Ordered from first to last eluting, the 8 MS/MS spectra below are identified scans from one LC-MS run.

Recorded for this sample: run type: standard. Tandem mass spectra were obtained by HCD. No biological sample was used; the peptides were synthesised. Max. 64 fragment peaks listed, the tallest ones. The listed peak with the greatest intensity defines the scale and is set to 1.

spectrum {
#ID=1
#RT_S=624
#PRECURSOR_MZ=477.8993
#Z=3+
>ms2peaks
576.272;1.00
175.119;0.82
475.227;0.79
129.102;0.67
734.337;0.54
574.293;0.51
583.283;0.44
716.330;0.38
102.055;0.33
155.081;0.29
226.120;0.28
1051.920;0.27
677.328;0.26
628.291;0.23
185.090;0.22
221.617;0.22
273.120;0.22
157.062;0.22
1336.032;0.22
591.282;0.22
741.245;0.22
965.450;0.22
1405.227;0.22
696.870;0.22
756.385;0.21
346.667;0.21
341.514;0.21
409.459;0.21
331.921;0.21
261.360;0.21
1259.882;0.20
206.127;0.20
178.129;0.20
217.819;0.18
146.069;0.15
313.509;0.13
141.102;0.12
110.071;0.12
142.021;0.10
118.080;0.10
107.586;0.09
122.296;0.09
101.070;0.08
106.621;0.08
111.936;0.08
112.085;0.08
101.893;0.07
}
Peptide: ENKTAGPGTTGQDR 90%
Fragment ions: 175.119 [y1] | 475.227 [y4] | 576.272 [y5] | 677.328 [y6] | 734.337 [y7] | 273.120 [y2-NH3] | 716.330 [y7-H2O] | 583.283 [b6-H2O] | 102.055 [a1] | 226.120 [int AGP] | 101.070 [immonium Q] | 112.085 [immonium R-NH3]

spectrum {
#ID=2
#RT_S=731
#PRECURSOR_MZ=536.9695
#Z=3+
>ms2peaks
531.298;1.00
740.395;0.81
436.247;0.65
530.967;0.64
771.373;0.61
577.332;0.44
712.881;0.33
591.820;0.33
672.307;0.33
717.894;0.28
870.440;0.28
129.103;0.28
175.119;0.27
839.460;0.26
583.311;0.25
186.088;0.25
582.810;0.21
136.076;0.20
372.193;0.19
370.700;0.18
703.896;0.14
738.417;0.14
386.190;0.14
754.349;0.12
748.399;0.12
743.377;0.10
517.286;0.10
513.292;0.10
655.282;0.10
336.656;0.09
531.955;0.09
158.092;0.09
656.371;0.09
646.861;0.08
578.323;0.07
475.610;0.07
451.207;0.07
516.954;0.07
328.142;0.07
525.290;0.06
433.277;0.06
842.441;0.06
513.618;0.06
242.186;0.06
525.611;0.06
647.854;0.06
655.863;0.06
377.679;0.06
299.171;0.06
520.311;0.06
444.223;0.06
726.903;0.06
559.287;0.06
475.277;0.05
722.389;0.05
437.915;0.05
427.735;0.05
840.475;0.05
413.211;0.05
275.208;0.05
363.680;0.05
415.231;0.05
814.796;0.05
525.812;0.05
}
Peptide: ANLKPVDRRSPAER 90%
Fragment ions: 175.119 [y1] | 559.287 [y5] | 436.247 [y7^2+] | 591.820 [y10^2+] | 655.863 [y11^2+] | 475.277 [y12^3+] | 513.292 [y13^3+] | 186.088 [b2] | 299.171 [b3] | 738.417 [b7] | 525.812 [b9^2+] | 717.894 [b13^2+] | 427.735 [y7-NH3^2+] | 582.810 [y10-H2O^2+] | 583.311 [y10-NH3^2+] | 646.861 [y11-H2O^2+] | 703.896 [y12-NH3^2+] | 158.092 [a2] | 530.967 [prec-H2O^3+] | 531.298 [prec-NH3^3+] | 242.186 [int LK] | 475.610 [y12^3+ isotope] | 656.371 [y11^2+ isotope]

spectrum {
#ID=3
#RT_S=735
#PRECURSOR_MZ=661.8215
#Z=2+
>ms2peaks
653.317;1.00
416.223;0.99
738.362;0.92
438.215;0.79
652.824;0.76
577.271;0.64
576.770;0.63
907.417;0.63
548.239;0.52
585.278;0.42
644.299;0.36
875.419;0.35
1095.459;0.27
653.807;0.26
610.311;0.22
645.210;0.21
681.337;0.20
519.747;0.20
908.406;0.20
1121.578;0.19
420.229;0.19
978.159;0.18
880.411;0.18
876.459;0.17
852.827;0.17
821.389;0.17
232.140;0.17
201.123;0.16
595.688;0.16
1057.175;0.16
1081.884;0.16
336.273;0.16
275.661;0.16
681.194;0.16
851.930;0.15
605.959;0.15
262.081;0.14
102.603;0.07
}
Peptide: GLGGYHGAGHPSGR 99%
Fragment ions: 232.140 [y2] | 416.223 [y4] | 610.311 [y6] | 681.337 [y7] | 738.362 [y8] | 875.419 [y9] | 438.215 [y9^2+] | 519.747 [y10^2+] | 576.770 [y12^2+] | 585.278 [b6] | 907.417 [b10] | 652.824 [prec-H2O^2+] | 653.317 [prec-NH3^2+] | 577.271 [y12^2+ isotope]

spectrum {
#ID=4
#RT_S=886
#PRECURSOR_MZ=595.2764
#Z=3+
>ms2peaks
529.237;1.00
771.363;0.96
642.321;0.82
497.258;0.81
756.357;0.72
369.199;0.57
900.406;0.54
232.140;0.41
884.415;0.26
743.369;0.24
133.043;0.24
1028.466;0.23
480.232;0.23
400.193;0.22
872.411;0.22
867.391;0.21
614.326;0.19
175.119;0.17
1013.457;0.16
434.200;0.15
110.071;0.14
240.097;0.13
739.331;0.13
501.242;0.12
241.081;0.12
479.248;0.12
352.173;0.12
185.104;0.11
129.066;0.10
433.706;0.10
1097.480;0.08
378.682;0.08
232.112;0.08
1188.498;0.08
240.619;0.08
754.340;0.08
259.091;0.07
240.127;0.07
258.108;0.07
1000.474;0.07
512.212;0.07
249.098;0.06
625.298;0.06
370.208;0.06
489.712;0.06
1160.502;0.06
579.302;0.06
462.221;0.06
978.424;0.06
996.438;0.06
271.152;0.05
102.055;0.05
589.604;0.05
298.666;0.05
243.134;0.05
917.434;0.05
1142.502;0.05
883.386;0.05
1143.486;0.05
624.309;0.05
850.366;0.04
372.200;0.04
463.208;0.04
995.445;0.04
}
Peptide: RNEELEEQC[Carbamidomethyl]VQHGR 99%
Fragment ions: 175.119 [y1] | 232.140 [y2] | 369.199 [y3] | 185.104 [y3^2+] | 497.258 [y4] | 298.666 [y5^2+] | 756.357 [y6] | 378.682 [y6^2+] | 884.415 [y7] | 1013.457 [y8] | 1142.502 [y9] | 271.152 [b2] | 400.193 [b3] | 529.237 [b4] | 642.321 [b5] | 771.363 [b6] | 900.406 [b7] | 1028.466 [b8] | 1188.498 [b9] | 352.173 [y3-NH3] | 479.248 [y4-H2O] | 480.232 [y4-NH3] | 240.619 [y4-NH3^2+] | 579.302 [y5-NH3] | 739.331 [y6-NH3] | 867.391 [y7-NH3] | 434.200 [y7-NH3^2+] | 995.445 [y8-H2O] | 996.438 [y8-NH3] | 512.212 [b4-NH3] | 624.309 [b5-H2O] | 625.298 [b5-NH3] | 754.340 [b6-NH3] | 883.386 [b7-NH3] | 372.200 [a3] | 501.242 [a4] | 614.326 [a5] | 743.369 [a6] | 872.411 [a7] | 1000.474 [a8] | 1160.502 [a9] | 589.604 [prec-NH3^3+] | 240.097 [int EQ-H2O] | 241.081 [int EE-H2O] | 243.134 [int EL] | 258.108 [int EQ] | 259.091 [int EE] | 102.055 [immonium E] | 110.071 [immonium H] | 133.043 [immonium C(cam)]

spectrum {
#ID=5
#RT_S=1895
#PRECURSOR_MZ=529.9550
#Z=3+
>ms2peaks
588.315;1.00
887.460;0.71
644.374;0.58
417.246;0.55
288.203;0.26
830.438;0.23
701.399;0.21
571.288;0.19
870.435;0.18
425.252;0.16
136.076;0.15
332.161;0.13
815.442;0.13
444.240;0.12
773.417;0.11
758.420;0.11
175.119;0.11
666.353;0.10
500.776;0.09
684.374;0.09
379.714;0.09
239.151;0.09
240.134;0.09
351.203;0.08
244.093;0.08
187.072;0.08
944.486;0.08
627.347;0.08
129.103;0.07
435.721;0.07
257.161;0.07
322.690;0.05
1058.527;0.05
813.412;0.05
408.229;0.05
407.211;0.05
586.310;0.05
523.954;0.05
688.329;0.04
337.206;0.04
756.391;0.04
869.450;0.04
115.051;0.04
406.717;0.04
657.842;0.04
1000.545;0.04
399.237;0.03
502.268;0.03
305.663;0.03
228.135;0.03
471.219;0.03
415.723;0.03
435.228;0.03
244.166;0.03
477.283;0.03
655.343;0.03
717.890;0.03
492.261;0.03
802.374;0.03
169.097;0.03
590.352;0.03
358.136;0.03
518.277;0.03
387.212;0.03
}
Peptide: KQPAYLGGENLELR 99%
Fragment ions: 175.119 [y1] | 288.203 [y2] | 417.246 [y3] | 644.374 [y5] | 322.690 [y5^2+] | 773.417 [y6] | 387.212 [y6^2+] | 830.438 [y7] | 415.723 [y7^2+] | 887.460 [y8] | 1000.545 [y9] | 500.776 [y9^2+] | 666.353 [y12^2+] | 257.161 [b2] | 425.252 [b4] | 588.315 [b5] | 701.399 [b6] | 351.203 [b6^2+] | 758.420 [b7] | 379.714 [b7^2+] | 815.442 [b8] | 408.229 [b8^2+] | 944.486 [b9] | 1058.527 [b10] | 586.310 [b11^2+] | 399.237 [y3-H2O] | 627.347 [y5-NH3] | 756.391 [y6-NH3] | 813.412 [y7-NH3] | 406.717 [y7-H2O^2+] | 407.211 [y7-NH3^2+] | 869.450 [y8-H2O] | 870.435 [y8-NH3] | 435.228 [y8-H2O^2+] | 435.721 [y8-NH3^2+] | 492.261 [y9-NH3^2+] | 657.842 [y12-NH3^2+] | 239.151 [b2-H2O] | 240.134 [b2-NH3] | 169.097 [b3-NH3^2+] | 571.288 [b5-NH3] | 684.374 [b6-NH3] | 523.954 [prec-H2O^3+] | 115.051 [int GG] | 187.072 [int GE] | 228.135 [int NL] | 244.093 [int EN] | 332.161 [int PAY] | 358.136 [int GGEN] | 502.268 [int PAYLG] | 136.076 [immonium Y]

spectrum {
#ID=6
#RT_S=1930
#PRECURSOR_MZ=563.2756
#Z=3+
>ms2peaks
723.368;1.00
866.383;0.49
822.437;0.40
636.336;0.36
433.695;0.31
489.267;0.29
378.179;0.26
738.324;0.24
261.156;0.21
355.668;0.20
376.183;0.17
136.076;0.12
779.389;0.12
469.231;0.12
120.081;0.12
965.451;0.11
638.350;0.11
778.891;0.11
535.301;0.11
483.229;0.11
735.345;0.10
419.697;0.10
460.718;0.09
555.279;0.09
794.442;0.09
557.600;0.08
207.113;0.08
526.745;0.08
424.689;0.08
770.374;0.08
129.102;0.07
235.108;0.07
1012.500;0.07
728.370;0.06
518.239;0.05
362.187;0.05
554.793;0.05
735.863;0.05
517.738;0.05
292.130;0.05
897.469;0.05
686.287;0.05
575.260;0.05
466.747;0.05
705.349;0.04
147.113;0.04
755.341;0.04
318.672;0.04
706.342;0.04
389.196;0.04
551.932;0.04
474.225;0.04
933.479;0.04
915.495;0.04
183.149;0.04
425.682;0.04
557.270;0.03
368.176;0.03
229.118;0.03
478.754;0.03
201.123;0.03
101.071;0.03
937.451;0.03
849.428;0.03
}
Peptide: MTREGYQVSFLDNK 99%
Fragment ions: 147.113 [y1] | 261.156 [y2] | 376.183 [y3] | 489.267 [y4] | 636.336 [y5] | 318.672 [y5^2+] | 723.368 [y6] | 362.187 [y6^2+] | 822.437 [y7] | 728.370 [y12^2+] | 778.891 [y13^2+] | 389.196 [b3] | 518.239 [b4] | 575.260 [b5] | 738.324 [b6] | 866.383 [b7] | 433.695 [b7^2+] | 965.451 [b8] | 483.229 [b8^2+] | 526.745 [b9^2+] | 129.102 [y1-H2O] | 706.342 [y6-NH3] | 466.747 [y8-H2O^2+] | 770.374 [y13-NH3^2+] | 424.689 [b7-H2O^2+] | 474.225 [b8-H2O^2+] | 517.738 [b9-H2O^2+] | 937.451 [a8] | 557.270 [prec-H2O^3+] | 557.600 [prec-NH3^3+] | 201.123 [int LD-CO] | 207.113 [int SF-CO] | 229.118 [int LD] | 235.108 [int SF] | 292.130 [int YQ] | 101.071 [immonium Q] | 120.081 [immonium F] | 136.076 [immonium Y] | 779.389 [y13^2+ isotope]

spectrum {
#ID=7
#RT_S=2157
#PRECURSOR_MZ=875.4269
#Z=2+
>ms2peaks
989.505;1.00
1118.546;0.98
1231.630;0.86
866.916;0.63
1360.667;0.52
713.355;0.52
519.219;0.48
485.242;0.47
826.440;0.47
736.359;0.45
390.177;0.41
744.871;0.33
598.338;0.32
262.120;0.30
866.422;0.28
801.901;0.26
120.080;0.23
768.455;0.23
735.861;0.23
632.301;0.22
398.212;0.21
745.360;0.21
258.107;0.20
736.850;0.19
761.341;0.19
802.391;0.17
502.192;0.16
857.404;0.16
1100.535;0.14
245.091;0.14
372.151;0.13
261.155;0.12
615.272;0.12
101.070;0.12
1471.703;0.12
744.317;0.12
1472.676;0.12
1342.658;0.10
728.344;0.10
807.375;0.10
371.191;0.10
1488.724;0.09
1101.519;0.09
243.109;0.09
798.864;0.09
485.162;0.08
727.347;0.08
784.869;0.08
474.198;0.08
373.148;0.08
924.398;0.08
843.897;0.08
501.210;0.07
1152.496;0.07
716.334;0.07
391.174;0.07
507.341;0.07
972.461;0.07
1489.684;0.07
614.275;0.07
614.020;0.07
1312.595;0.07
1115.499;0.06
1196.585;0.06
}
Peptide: FNQELEYLDLSHNK 99%
Fragment ions: 261.155 [y2] | 398.212 [y3] | 485.242 [y4] | 598.338 [y5] | 713.355 [y6] | 826.440 [y7] | 989.505 [y8] | 1118.546 [y9] | 1231.630 [y10] | 1360.667 [y11] | 1488.724 [y12] | 744.871 [y12^2+] | 801.901 [y13^2+] | 262.120 [b2] | 390.177 [b3] | 519.219 [b4] | 632.301 [b5] | 761.341 [b6] | 924.398 [b7] | 1489.684 [b12] | 745.360 [b12^2+] | 972.461 [y8-NH3] | 1100.535 [y9-H2O] | 1101.519 [y9-NH3] | 1342.658 [y11-H2O] | 735.861 [y12-H2O^2+] | 245.091 [b2-NH3] | 373.148 [b3-NH3] | 501.210 [b4-H2O] | 502.192 [b4-NH3] | 615.272 [b5-NH3] | 744.317 [b6-NH3] | 1471.703 [b12-H2O] | 1472.676 [b12-NH3] | 736.359 [b12-H2O^2+] | 736.850 [b12-NH3^2+] | 866.422 [prec-H2O^2+] | 866.916 [prec-NH3^2+] | 243.109 [int NQ] | 258.107 [int QE] | 371.191 [int QEL] | 372.151 [int NQE] | 101.070 [immonium Q] | 120.080 [immonium F]

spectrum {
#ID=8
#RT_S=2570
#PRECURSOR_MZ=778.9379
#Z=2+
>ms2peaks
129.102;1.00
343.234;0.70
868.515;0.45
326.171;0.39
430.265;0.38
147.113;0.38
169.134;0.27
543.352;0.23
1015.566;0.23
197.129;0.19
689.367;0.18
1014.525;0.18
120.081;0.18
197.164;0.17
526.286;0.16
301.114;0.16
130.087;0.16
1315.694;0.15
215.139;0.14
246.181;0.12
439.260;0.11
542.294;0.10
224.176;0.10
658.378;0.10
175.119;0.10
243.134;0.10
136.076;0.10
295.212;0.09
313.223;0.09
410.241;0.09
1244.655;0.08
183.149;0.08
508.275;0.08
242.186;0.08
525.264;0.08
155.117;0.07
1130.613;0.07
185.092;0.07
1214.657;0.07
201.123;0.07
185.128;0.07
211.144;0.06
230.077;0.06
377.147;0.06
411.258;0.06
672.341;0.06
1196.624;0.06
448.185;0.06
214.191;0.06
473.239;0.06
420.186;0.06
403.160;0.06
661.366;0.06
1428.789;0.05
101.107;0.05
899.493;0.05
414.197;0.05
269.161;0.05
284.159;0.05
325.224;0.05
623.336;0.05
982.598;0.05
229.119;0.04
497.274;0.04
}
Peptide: KLANDFPLDLSPVK 99%
Fragment ions: 147.113 [y1] | 246.181 [y2] | 343.234 [y3] | 430.265 [y4] | 543.352 [y5] | 658.378 [y6] | 868.515 [y8] | 1130.613 [y10] | 1244.655 [y11] | 1315.694 [y12] | 1428.789 [y13] | 242.186 [b2] | 313.223 [b3] | 542.294 [b5] | 689.367 [b6] | 899.493 [b8] | 1014.525 [b9] | 1214.657 [b11] | 129.102 [y1-H2O] | 130.087 [y1-NH3] | 325.224 [y3-H2O] | 224.176 [b2-H2O] | 295.212 [b3-H2O] | 410.241 [b4-NH3] | 525.264 [b5-NH3] | 672.341 [b6-NH3] | 1196.624 [b11-H2O] | 101.107 [a1] | 214.191 [a2] | 661.366 [a6] | 169.134 [int PV-CO] | 183.149 [int PL-CO] | 185.092 [int SP] | 185.128 [int LA] | 197.129 [int PV] | 201.123 [int LS] | 211.144 [int PL] | 229.119 [int LD] | 230.077 [int ND] | 284.159 [int SPV] | 301.114 [int AND] | 326.171 [int PLD] | 377.147 [int NDF] | 414.197 [int LAND] | 448.185 [int ANDF] | 473.239 [int DFPL] | 526.286 [int PLDLS] | 623.336 [int PLDLSP] | 120.081 [immonium F]